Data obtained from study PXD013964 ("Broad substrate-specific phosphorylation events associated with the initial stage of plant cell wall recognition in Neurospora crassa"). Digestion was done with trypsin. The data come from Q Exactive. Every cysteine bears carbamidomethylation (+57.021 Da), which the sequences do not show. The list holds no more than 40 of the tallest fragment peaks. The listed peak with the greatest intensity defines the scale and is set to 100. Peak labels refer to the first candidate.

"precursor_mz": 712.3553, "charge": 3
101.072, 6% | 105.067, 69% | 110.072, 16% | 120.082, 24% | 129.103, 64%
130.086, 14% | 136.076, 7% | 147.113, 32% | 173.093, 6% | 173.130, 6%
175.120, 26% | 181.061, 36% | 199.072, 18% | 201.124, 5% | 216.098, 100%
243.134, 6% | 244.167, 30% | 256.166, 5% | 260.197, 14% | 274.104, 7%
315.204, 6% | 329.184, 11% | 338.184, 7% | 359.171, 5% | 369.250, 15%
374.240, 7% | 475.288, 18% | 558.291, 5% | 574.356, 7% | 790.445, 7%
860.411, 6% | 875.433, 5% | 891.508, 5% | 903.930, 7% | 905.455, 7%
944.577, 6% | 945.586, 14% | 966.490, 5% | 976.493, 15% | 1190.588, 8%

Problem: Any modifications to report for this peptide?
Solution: No, there is none to report.

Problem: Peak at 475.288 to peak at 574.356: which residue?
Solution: The match is valine (V): gap 99.068, residue mass 99.068.

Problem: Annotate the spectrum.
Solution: 147.11 (y1 +K), 260.20 (y2 +L), 374.24 (y3 +N), 475.29 (y4 +T), 574.36 (y5 +V), 905.46 (y8 +DSE), 976.49 (y9 +A), 1190.59 (y11 +DV), 903.93 (y18++), 216.10 (b2 +SQ), 329.18 (b3 +L), 129.10 (y1-H2O), 130.09 (y1-NH3), 199.07 (b2-NH3), 173.13 (internal LS-CO), 201.12 (internal LS), 274.10 (internal SDA), 101.07 (immonium Q)

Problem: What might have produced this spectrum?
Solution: SQLSDAAGSKDVADSEVTNLK 99%

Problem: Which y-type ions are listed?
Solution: y1, y2, y3, y4, y5, y8, y9, y11 and y18.

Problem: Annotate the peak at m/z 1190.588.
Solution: The m/z 1190.588 peak is y11, meaning the last 11 residues (DVADSEVTNLK), charge 1+.

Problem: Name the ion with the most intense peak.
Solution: At m/z 216.098: b2, corresponding to the first 2 residues (SQ), charge 1+.